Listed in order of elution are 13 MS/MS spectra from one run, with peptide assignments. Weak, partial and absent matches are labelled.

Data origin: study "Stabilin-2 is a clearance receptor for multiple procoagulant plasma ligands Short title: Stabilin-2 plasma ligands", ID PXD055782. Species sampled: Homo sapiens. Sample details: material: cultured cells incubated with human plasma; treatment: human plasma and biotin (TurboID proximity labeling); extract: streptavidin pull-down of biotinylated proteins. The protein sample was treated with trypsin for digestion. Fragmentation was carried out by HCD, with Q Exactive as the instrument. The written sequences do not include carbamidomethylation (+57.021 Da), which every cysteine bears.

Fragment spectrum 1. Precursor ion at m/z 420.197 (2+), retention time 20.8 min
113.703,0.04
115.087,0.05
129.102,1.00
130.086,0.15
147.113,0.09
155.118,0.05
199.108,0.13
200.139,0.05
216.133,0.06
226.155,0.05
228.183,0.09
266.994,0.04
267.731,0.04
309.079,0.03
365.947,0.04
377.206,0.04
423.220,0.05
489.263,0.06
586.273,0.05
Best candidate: no peptide assigned

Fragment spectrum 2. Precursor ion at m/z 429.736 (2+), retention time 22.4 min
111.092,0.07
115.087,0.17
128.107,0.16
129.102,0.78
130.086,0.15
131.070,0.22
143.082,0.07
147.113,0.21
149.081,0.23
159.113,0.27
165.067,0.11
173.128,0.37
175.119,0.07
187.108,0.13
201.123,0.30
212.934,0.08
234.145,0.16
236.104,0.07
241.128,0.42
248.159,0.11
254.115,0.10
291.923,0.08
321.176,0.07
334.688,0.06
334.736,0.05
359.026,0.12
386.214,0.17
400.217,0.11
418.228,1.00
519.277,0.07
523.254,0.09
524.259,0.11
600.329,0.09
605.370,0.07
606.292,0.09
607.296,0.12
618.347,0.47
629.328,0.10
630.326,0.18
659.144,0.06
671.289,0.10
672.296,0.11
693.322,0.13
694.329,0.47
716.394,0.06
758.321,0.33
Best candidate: no confident match

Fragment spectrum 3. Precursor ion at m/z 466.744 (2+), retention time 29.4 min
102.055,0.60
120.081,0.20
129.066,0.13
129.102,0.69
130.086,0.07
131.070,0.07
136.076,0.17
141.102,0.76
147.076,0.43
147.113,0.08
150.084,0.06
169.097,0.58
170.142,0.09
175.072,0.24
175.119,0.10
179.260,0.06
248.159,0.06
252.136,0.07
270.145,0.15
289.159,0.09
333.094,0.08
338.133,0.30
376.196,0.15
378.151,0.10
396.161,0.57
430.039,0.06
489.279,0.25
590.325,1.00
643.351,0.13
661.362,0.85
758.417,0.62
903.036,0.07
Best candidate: SSPATADKR
ID confidence: 90%
Lower-ranked matches: none found
From protein: Protein Shroom3 (SHROOM3, Q8TF72)
Order not fixed by the main ion series: A6-K8
Peak identities:
590.325	y5
661.362	y6
141.102	internal-PA-CO
758.417	y7
169.097	internal-PA
147.076	a2
489.279	y4
175.072	b2
270.145	internal-PAT
643.351	y6-H2O
175.119	y1
252.136	internal-PAT-H2O

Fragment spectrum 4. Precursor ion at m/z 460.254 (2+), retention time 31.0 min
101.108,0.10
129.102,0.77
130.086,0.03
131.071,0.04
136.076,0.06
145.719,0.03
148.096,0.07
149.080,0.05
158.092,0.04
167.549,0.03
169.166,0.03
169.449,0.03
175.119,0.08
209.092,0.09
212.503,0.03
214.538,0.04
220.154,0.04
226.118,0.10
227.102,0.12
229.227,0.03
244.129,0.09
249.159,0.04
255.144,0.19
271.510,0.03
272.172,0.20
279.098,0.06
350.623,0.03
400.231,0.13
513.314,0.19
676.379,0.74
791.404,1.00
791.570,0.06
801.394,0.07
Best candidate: KDYLQPR
ID confidence: 99%
Lower-ranked matches: none found
From protein: Stabilin-2 (STAB2, Q8WWQ8)
Order not fixed by the main ion series: none
Peak identities:
791.404	y6
676.379	y5
272.172	y2
513.314	y4
255.144	y2-NH3
400.231	y3
227.102	b2-NH3
226.118	b2-H2O
101.108	a1
244.129	b2
175.119	y1
136.076	Y immonium
279.098	internal-DY
158.092	y1-NH3

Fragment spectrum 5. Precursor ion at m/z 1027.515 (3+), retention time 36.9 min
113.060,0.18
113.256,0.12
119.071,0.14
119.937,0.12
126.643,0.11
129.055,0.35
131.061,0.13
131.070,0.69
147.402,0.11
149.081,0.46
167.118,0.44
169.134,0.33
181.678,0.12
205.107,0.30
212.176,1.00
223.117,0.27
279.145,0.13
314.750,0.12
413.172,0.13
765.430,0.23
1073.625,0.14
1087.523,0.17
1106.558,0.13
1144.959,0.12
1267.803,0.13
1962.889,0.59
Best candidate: unassigned

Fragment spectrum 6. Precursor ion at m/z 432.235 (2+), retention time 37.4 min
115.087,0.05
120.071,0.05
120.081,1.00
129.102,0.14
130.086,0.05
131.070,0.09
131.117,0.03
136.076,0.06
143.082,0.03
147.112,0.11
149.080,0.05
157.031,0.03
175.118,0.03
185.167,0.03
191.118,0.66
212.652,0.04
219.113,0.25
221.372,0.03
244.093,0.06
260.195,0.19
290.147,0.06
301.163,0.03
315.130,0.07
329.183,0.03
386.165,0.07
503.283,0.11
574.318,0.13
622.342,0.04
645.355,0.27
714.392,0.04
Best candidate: AFAAGADIK
ID confidence: 85%
Lower-ranked matches: something unlisted (15%)
From protein: Enoyl-CoA hydratase, mitochondrial (ECHS1, P30084)
Order not fixed by the main ion series: A1-F2, G5-D7
Peak identities:
120.081	F immonium
191.118	a2
645.355	y7
219.113	b2
260.195	y2
129.102	y1-H2O
574.318	y6
503.283	y5
147.112	y1
315.130	internal-AGAD
244.093	internal-GAD
290.147	b3
130.086	y1-NH3
115.087	internal-AA-CO
143.082	internal-AA

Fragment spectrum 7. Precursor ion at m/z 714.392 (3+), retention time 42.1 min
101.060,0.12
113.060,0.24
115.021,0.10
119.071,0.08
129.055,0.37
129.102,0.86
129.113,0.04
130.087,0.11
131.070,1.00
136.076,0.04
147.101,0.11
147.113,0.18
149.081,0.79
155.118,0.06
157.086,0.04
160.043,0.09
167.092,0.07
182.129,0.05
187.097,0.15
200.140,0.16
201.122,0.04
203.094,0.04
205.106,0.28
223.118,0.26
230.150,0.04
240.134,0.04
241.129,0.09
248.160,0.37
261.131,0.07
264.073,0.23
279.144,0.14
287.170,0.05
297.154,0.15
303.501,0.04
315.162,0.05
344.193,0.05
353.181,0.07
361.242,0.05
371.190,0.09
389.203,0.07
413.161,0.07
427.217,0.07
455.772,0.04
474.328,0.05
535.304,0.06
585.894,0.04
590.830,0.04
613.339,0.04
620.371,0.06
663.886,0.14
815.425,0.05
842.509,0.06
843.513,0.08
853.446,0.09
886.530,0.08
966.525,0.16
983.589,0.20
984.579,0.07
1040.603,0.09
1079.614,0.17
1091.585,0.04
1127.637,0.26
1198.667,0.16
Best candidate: unassigned

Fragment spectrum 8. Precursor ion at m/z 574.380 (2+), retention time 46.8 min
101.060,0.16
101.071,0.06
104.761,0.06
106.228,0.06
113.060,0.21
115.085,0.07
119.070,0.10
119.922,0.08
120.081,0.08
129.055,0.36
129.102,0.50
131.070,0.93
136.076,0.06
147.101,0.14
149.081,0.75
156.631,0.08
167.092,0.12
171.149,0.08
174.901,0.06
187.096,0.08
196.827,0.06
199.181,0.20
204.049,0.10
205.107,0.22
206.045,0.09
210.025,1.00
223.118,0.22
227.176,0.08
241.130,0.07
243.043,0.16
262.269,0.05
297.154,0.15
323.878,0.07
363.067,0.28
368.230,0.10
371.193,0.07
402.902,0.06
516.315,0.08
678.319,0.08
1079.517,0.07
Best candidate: unidentified

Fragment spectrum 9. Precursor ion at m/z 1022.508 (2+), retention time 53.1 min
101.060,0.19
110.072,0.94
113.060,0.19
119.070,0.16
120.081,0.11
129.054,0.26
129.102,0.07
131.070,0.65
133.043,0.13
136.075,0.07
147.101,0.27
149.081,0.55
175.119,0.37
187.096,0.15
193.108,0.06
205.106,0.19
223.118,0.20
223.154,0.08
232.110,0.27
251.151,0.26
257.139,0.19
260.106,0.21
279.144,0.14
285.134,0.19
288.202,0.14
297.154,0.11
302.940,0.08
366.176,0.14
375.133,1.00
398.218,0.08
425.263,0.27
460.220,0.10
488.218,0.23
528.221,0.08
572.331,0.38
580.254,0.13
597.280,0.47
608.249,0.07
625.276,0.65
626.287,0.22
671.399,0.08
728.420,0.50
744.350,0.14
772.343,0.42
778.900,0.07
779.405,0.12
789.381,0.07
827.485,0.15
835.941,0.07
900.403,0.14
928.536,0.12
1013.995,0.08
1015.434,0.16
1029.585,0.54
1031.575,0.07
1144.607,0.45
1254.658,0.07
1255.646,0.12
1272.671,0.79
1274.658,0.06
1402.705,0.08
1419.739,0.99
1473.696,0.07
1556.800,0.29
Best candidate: CVDLHFQDTTVGVFHLR
ID confidence: 99%
Lower-ranked matches: none found
From protein: Stabilin-2 (STAB2, Q8WWQ8)
Order not fixed by the main ion series: C1-V2
Peak identities:
375.133	b3
1419.739	y12
110.072	H immonium
1272.671	y11
625.276	b5
1029.585	y9
728.420	y6
597.280	a5
1144.607	y10
772.343	b6
572.331	y4
175.119	y1
1556.800	y13
425.263	y3
232.110	a2
251.151	internal-LH
488.218	b4
260.106	b2
285.134	internal-HF
257.139	internal-HF-CO
1015.434	b8
827.485	y7
366.176	internal-DLH
288.202	y2
900.403	b7
744.350	a6
133.043	a1
928.536	y8
1255.646	y11-NH3
779.405	y13 2+ iso1
120.081	F immonium
460.220	a4
1013.995	precursor-NH3 2+
1402.705	y12-NH3
223.154	internal-LH-CO
398.218	internal-LHF
671.399	y5
528.221	internal-HFQD
778.900	y13 2+
1254.658	y11-H2O

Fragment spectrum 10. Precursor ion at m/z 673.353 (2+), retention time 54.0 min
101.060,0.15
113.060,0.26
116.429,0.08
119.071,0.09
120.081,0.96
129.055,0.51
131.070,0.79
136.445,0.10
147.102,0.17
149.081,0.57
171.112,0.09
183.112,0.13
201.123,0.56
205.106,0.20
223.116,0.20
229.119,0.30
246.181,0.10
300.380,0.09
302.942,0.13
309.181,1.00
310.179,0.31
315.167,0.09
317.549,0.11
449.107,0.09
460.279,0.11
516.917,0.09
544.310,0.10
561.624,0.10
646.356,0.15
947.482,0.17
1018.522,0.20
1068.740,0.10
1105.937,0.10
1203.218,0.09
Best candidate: EVVADSVWVDVK
ID confidence: 95%
Lower-ranked matches: none found
Order not fixed by the main ion series: E1-V2, D5-V7, V9-D10, V11-K12
Peak identities:
201.123	a2
310.179	b3-H2O
229.119	b2
1018.522	y9
947.482	y8
646.356	y5
460.279	y4
246.181	y2

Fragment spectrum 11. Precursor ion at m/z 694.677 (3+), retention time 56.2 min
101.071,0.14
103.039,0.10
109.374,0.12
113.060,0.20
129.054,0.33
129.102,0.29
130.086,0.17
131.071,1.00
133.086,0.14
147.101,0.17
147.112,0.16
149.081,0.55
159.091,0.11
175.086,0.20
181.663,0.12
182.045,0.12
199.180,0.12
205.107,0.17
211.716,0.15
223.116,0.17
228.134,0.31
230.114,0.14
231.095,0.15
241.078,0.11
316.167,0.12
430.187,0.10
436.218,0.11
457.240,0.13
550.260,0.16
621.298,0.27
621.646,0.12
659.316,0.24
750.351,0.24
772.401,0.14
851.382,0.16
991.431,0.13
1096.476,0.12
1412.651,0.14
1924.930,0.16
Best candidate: no reliable match

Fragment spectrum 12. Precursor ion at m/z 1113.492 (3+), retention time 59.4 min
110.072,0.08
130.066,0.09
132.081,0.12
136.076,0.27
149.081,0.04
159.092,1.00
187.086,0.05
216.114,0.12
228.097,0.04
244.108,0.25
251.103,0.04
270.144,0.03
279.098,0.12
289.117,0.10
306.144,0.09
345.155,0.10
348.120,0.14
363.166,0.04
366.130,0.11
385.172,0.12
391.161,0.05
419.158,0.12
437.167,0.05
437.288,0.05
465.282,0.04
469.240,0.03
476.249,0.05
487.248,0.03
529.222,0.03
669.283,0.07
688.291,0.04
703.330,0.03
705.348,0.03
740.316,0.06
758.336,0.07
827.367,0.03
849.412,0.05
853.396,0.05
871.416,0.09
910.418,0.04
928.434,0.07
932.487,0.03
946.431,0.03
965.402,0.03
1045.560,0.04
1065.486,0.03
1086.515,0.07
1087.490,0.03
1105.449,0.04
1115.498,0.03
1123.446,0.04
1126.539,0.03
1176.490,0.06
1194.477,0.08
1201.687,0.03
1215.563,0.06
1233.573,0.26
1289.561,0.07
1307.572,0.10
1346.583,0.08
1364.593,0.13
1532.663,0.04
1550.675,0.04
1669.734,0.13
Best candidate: not identified

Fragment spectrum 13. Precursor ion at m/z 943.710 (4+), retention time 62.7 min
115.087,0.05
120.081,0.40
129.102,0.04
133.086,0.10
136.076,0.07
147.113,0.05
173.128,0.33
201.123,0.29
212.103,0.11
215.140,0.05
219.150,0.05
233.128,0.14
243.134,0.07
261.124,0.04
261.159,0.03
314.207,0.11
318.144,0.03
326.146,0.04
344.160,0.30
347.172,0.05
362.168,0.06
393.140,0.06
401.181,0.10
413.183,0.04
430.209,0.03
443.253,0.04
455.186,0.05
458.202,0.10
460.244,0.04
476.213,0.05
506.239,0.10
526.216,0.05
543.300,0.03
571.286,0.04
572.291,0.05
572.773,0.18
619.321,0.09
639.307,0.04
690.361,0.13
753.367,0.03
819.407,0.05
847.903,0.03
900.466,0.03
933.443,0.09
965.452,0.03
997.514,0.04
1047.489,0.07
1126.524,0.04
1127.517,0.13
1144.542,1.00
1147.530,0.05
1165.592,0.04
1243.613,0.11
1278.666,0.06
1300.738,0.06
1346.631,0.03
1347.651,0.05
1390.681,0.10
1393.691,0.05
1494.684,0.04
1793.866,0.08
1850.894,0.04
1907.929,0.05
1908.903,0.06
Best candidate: SLLEETNLGHALDEDGVGGPYTIFVPNNEALNNMK
ID confidence: 99%
Lower-ranked matches: none found
From protein: Stabilin-2 (STAB2, Q8WWQ8)
Order not fixed by the main ion series: S1-L2, T6-L8, G9-A11, E14-G16, G19-I23, N32-M34
Peak identities:
1144.542	y10
120.081	F immonium
173.128	a2
201.123	b2
572.773	y10 2+
690.361	y6
1127.517	y10-NH3
1243.613	y11
212.103	internal-PN
314.207	b3
1390.681	y12
506.239	y4
933.443	y8
619.321	y5
1793.866	b17
136.076	Y immonium
243.134	internal-LE
1047.489	y9
1278.666	b12
455.186	internal-PNNE
1393.691	b13
819.407	y7
215.140	internal-TI
147.113	y1
572.291	b5
1165.592	b11
326.146	internal-PNN
1126.524	y10-H2O
443.253	b4
129.102	y1-H2O
261.124	y2-NH3
639.307	internal-PNNEAL
1850.894	b18
753.367	b14-NH3 2+
847.903	b16 2+
900.466	b8
261.159	internal-IF
318.144	internal-GPY